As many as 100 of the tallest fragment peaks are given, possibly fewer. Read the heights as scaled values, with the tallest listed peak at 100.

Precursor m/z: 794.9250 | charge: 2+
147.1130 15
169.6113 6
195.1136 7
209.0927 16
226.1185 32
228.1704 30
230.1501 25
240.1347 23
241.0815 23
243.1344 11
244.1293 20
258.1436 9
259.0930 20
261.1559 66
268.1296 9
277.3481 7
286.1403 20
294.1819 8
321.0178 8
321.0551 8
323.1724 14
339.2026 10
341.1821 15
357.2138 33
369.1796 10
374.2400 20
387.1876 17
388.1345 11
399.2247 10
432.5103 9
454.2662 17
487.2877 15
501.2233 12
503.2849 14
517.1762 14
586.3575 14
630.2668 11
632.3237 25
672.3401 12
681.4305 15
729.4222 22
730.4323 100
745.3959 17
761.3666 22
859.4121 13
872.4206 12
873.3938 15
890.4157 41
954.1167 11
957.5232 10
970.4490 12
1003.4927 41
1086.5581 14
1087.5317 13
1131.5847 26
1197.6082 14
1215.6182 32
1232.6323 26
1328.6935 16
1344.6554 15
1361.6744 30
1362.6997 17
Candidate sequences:
  VKETKIEEEELNK | firm
Chemical formula: C68H117N17O26; Mass error: -0.1 ppm; Matched intensity: 63%; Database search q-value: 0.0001; Protein: Heat shock protein 90 (MMYC01_207924, A0A175VT02); Protein's organism: Madurella mycetomatis; Measured neutral mass: 1587.835 Da
Peak assignments:
147.1130: y1
228.1704: b2
230.1501: int. TK
240.1347: int. KE-H2O
241.0815: int. EE-H2O
243.1344: int. IE
244.1293: y2-NH3
258.1436: int. KE
259.0930: int. EE
261.1559: y2
339.2026: b3-H2O
357.2138: b3
374.2400: y3
388.1345: int. EEE
487.2877: int. KETK
503.2849: y4
517.1762: int. EEEE
586.3575: b5
632.3237: y5
672.3401: y11-H2O++
681.4305: b6-H2O
745.3959: y12++
761.3666: y6
873.3938: y7-NH3
890.4157: y7
957.5232: b8
1003.4927: y8
1086.5581: b9
1131.5847: y9
1197.6082: b10-H2O
1215.6182: b10
1232.6323: y10
1328.6935: b11
1344.6554: y11-NH3
1361.6744: y11

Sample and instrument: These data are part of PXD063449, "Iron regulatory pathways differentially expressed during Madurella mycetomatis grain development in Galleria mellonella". organism=Madurella mycetomatis. The sample: strain: MM55; material: mycelia; treatment: iron limitation; time: 7 days; medium: iron-deplete yeast nitrogen base with glucose and glutamine, pH 6.5; extract: SDS lysate, FASP tryptic digest. Protein cleavage by trypsin. MS2 spectra: HCD, acquired on Q Exactive.